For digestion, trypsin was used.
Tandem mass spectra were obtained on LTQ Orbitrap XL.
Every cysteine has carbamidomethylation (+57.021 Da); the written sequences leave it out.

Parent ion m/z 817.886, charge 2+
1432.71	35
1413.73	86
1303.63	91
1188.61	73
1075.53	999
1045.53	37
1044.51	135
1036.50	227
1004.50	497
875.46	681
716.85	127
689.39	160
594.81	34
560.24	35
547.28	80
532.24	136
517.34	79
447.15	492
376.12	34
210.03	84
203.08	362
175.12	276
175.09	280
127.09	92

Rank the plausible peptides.
AMEDIAEGEGDLTKR
Est. probability: 99%

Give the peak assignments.
y1 175.12, y4 517.34, y6 689.39, y8 875.46, y9 1004.50, y10 1075.53, y11 1188.61, y11^2 594.81, y12 1303.63, y13^2 716.85, b2 203.08, b4 447.15, b5 560.24, a2 175.09, a5 532.24, internal MED 376.12

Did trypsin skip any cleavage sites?
1 in total, after K14.

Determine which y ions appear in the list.
y1, y4, y6, y8, y9, y10, y11, y12 and y13.